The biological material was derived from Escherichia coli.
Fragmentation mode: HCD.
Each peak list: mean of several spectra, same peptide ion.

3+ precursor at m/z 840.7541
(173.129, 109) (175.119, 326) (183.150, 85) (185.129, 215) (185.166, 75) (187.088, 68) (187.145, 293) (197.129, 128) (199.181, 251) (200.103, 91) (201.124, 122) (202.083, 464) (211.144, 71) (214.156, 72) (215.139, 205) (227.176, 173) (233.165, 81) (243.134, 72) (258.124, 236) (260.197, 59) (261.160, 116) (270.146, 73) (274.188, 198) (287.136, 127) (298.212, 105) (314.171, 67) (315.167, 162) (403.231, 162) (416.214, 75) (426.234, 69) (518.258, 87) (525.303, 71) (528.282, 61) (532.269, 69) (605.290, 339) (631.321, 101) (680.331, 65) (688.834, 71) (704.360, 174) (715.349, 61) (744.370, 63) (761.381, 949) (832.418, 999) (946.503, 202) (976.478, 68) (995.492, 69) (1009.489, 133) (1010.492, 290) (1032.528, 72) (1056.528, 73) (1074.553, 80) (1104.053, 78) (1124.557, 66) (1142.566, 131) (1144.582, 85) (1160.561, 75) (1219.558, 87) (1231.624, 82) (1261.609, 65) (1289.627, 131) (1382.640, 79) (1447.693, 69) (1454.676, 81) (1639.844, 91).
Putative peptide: SNLTSQLHNFFSAQLAGVSDEVR
Conf.: secure
Matched intensity: 61% | Bonds covered: 16 of 22 | Taxon: Escherichia coli | Order not shown by the fragments: S1-N2, S5-N9, Q14-L15
Labelled peaks: 175.12 y1+, 185.13 int LA, 187.15 int LT-CO, 197.13 int LT-H2O, 200.10 int AQ, 202.08 b2+, 215.14 int LT, 274.19 y2+, 287.14 int SAQ, 315.17 b3+, 403.23 y3+, 416.21 b4+, 518.26 y4+, 528.28 y10-H2O++, 605.29 y5+, 688.83 b12++, 704.36 y6+, 715.35 b13-H2O++, 761.38 y7+, 832.42 y8+, 995.49 b9+, 1056.53 y10-NH3+, 1124.56 b10-H2O+, 1142.57 b10+, 1231.62 y12+, 1289.63 b11+, 1447.69 b13+